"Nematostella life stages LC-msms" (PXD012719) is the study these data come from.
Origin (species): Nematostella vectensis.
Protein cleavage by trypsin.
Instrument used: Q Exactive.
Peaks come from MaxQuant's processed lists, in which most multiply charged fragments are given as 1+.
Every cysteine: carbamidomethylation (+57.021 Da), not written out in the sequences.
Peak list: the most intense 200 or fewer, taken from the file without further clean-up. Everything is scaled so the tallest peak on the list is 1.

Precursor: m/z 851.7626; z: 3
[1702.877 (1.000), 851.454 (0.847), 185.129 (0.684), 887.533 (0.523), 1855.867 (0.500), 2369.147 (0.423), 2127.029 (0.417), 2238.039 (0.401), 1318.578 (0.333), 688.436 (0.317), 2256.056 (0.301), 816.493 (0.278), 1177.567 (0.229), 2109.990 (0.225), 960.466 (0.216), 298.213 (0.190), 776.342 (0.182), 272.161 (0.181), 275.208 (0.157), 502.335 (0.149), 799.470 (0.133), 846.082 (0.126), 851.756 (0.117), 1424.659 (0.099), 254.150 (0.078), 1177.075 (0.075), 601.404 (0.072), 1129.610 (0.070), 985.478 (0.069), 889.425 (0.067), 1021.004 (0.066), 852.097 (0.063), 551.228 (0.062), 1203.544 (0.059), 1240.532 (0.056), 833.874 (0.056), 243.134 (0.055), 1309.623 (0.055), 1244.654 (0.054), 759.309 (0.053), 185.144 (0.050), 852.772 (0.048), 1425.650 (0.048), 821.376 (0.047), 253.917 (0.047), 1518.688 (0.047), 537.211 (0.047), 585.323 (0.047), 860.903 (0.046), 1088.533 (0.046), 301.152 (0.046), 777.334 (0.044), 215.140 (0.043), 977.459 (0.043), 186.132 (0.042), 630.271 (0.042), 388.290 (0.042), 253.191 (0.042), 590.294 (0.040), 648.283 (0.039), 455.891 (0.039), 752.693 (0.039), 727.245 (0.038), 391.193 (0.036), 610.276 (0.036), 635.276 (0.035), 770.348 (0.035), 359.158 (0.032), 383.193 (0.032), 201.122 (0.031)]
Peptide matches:
- ALLESALHDNNMDNQAQSVNLKK	0.99
PTMs: none | Formula: C106H177N33O38S | Calculated mass: 2552.2653 Da | Share of listed intensity explained: 58% | Cleavages seen: 14 of 22 | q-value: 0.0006 | Precursor neutral mass: 2552.266 Da | Order not fixed by the main ion series: A1-L2, S5-A6, H8-M12, N14-Q15
Identified fragments: 185.129 is b2; 186.132 is b2 M+1; 215.140 is internal-LE-CO; 243.134 is internal-LE; 254.150 is internal-SAL-H2O; 272.161 is internal-SAL; 275.208 is y2; 298.213 is b3; 301.152 is internal-SVN; 388.290 is y3; 502.335 is y4; 585.323 is b6; 601.404 is y5; 688.436 is y6; 752.693 is y20+++; 799.470 is y7-NH3; 816.493 is y7; 833.874 is b15++; 846.082 is p-NH3+++; 851.756 is p+++; 852.097 is p+++ M+1; 887.533 is y8; 1244.654 is y11; 1309.623 is b12; 1424.659 is b13; 1425.650 is b13 M+1; 1855.867 is y16; 2109.990 is y19-NH3; 2127.029 is y19; 2238.039 is y20-H2O; 2256.056 is y20; 2369.147 is y21